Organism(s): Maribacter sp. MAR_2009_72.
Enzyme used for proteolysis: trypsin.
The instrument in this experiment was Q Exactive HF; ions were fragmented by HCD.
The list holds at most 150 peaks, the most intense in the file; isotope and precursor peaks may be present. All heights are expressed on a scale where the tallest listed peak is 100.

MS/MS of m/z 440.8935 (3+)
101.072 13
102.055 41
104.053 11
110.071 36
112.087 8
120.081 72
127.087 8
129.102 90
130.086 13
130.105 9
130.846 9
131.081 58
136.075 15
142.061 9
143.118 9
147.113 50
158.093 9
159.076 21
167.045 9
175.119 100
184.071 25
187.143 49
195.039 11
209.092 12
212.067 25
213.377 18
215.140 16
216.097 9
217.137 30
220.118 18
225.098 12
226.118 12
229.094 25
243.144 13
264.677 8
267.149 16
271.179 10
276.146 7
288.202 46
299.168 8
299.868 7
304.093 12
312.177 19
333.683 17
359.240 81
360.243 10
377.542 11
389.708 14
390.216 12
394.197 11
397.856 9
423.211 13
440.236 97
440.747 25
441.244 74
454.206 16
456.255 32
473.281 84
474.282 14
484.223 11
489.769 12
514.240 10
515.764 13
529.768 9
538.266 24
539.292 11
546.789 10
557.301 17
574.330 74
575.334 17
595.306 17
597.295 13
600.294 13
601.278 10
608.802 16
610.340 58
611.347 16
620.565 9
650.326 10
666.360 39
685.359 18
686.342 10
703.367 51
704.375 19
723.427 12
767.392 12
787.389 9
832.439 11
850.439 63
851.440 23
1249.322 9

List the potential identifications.
NNNKFETNAIR (prob. 99%)

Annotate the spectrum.
immonium E (102.055), immonium R-NH3 (112.087), immonium F (120.081), y1-NH3+ (158.093), y1+ (175.119), b2-NH3+ (212.067), int(TN) (216.097), b2+ (229.094), int(NK) (243.144), y2-NH3+ (271.179), y2+ (288.202), int(NAI) (299.168), y3+ (359.240), y3+ isotope (360.243), b4-NH3+ (454.206), y4-NH3+ (456.255), y4+ (473.281), y4+ isotope (474.282), y8++ (489.769), y9++ (546.789), y5-NH3+ (557.301), y5+ (574.330), y5+ isotope (575.334), y10-NH3++ (595.306), b5-H2O+ (600.294), b5-NH3+ (601.278), y6-H2O+ (685.359), y6-NH3+ (686.342), y6+ (703.367), y6+ isotope (704.375), y7-H2O+ (832.439), y7+ (850.439), y7+ isotope (851.440)
Another precursor seems to contribute: ATSHSLLGLQHR [z=3] - y2+ (312.177), y3+ (440.236), b6+ (597.295), y5+ (610.340), y6+ (723.427)